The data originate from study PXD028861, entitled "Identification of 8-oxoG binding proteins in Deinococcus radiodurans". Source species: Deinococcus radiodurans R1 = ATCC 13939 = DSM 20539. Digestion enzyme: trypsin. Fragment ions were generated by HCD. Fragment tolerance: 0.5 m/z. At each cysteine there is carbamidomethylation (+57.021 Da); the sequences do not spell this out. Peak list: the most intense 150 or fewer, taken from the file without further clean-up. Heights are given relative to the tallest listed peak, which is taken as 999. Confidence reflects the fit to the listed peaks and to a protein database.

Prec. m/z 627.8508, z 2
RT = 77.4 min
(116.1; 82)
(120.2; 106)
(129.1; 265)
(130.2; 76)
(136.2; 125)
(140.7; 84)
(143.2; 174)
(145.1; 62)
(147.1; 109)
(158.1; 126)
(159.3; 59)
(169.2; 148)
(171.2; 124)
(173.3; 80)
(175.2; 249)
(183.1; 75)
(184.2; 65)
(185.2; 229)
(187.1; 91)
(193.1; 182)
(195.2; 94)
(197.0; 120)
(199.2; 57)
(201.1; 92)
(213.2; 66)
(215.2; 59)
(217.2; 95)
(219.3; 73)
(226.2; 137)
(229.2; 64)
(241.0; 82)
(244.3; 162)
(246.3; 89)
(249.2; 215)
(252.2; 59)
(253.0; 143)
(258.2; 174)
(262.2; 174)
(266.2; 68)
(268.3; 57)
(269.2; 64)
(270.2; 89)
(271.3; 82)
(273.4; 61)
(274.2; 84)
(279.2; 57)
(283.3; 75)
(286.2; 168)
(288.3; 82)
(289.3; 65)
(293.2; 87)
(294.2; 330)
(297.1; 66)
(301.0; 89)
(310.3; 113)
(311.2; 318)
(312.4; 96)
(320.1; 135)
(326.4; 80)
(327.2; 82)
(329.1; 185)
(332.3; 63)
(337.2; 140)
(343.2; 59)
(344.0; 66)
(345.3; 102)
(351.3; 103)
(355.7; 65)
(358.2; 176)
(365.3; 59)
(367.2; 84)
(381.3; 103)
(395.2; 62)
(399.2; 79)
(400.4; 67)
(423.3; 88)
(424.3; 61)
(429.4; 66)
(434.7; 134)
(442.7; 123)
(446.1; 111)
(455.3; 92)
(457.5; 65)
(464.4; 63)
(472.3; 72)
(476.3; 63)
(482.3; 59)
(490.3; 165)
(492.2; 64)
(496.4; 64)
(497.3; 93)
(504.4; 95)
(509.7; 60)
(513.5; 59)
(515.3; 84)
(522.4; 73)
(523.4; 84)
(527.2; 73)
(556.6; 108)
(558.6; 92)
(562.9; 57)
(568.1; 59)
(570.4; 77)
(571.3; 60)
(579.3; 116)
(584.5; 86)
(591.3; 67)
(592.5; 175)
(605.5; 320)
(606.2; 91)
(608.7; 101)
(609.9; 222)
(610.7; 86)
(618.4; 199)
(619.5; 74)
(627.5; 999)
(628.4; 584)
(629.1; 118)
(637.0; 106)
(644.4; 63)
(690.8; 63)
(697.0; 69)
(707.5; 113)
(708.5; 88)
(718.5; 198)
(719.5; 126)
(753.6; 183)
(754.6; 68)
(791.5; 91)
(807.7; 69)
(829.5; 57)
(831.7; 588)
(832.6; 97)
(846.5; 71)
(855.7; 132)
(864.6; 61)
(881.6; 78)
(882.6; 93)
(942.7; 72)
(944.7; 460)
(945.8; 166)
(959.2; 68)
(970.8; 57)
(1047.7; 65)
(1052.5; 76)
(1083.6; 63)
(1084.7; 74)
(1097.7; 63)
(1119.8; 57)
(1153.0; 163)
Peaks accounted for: 831.7 y7; 944.7 y8; 605.5 y5; 311.2 b3; 129.1 y1-18; 618.4 precursor-18(2+); 718.5 y6; 262.2 y2; 945.8 y8 13C; 490.3 y4; 147.1 y1; 832.6 y7 13C; 195.2 b2-17; 283.3 a3
Proposed peptide: NPVILLDEVDK
How sure: 99%
Error: +0.3 ppm
Cleavages seen: 7 of 10
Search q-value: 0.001
Species: Deinococcus radiodurans
Neutral mass: 1253.687 Da
Order not fixed by the main ion series: N1-V3, E8-V9